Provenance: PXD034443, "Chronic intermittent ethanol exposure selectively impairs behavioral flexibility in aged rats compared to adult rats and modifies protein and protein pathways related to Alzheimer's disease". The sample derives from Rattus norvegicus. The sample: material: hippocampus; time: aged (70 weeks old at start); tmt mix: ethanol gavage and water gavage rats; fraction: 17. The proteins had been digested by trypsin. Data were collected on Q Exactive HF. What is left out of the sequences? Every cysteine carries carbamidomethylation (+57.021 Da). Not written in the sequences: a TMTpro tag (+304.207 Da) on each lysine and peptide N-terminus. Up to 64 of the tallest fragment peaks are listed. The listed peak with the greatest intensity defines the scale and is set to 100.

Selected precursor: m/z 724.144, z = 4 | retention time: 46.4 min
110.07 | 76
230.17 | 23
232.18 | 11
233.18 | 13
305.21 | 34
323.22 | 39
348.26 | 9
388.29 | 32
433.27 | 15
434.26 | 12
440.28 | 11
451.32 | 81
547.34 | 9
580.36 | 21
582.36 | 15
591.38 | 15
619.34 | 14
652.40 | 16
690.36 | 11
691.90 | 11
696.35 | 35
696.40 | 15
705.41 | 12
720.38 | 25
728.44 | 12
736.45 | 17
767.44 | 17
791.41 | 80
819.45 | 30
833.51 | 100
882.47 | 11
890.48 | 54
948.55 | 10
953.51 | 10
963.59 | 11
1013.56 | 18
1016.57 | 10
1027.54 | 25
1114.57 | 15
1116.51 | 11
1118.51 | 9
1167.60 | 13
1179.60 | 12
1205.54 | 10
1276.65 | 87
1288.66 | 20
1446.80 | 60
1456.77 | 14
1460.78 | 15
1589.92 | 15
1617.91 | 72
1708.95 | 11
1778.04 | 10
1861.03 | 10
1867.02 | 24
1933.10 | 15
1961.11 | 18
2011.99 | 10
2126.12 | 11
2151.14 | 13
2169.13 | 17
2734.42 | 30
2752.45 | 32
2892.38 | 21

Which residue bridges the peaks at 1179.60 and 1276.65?
The gap is 97.05, which matches proline (P), residue mass 97.05.

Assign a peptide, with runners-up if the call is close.
ELEDVHSAKPPEADANMK
Estimated probability: 0.99

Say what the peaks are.
imm H 110.07
cleaved tag 305.21
b1 434.26
y1 451.32
b2 547.34
y2 582.36
int(SAK) 591.38
y3 696.40
int(HSAK) 728.44
y4 767.44
b4 791.41
y5 882.47
b5 890.48
y6 953.51
b6 1027.54
b7 1114.57
b8-H2O 1167.60
y8 1179.60
y9 1276.65
a9 1589.92
b9 1617.91
y10 1708.95
y12 1867.02

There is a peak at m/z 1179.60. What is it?
m/z 1179.60 corresponds to y8, i.e. the last 8 residues (PEADANMK), charge 1+.

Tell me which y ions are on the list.
y1, y2, y3, y4, y5, y6, y8, y9, y10 and y12.

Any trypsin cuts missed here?
Count: 0.